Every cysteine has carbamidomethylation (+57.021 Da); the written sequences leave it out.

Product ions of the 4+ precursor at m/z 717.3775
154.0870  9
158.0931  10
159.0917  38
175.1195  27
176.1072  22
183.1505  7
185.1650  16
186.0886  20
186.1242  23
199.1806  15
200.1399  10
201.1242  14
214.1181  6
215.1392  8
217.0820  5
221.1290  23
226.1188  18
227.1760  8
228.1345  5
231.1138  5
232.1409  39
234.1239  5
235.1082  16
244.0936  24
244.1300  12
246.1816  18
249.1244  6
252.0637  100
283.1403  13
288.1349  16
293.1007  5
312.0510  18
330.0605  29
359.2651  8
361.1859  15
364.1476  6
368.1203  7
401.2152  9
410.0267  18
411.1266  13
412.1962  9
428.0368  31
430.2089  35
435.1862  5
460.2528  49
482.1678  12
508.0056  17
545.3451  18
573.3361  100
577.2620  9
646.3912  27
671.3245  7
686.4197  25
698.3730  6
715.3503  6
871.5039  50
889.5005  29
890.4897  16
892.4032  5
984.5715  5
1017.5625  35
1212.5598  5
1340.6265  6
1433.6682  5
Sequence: DKWPSTEQYAGHLQQLIGQILVEGR
Conf.: fairly confident, 90%
Elemental formula: C128H200N36O39
Mass error: +1.2 ppm
Fragment ions:
y5 573.3361
y8 871.5039
y4 460.2528
y2 232.1409
imm W 159.0917
b3 430.2089
y1 175.1195
y6 686.4197
b2-H2O 226.1188
y3 361.1859
b2 244.1300
y1-NH3 158.0931
b3-H2O 412.1962
b6 715.3503

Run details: Peptides were generated by digestion with trypsin.